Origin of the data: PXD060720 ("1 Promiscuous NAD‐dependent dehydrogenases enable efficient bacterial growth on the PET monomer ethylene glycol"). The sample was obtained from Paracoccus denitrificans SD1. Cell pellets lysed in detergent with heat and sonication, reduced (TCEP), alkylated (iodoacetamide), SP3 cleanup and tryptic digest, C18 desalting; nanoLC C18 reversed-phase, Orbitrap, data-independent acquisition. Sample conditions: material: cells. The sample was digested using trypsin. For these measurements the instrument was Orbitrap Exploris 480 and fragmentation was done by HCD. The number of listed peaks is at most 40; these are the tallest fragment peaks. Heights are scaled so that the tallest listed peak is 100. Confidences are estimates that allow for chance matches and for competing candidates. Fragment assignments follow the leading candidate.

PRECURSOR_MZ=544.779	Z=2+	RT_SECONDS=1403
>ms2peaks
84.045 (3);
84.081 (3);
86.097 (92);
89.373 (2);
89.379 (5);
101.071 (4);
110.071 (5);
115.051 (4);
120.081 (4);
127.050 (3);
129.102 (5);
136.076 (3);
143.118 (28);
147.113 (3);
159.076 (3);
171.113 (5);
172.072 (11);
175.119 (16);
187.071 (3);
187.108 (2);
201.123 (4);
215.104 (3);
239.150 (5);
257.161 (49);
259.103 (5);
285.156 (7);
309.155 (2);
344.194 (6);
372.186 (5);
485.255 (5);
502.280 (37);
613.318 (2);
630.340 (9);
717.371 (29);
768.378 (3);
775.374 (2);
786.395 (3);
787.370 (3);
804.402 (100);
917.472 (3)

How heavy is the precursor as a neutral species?
1087.543 Da, the result of (m/z minus 1.00728) times 2.

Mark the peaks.
175.119 y1 +R, 502.280 y4 +PMV, 630.340 y5 +Q, 717.371 y6 +S, 804.402 y7 +S, 115.051 b2 +GG, 172.072 b3 +G, 285.156 b4 +I, 372.186 b5 +S, 257.161 y2-NH3, 485.255 y4-NH3, 613.318 y5-NH3, 786.395 y7-H2O, 787.370 y7-NH3, 344.194 a5, 143.118 int(GI-CO), 171.113 int(GI), 201.123 int(IS), 84.045 Imm-Q-NH3, 86.097 Imm-L/I, 101.071 Imm-Q

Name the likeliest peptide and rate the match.
GGGISSQPMVR (99%)

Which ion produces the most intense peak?
At m/z 804.402: y7, corresponding to the last 7 residues (SSQPMVR), charge 1+.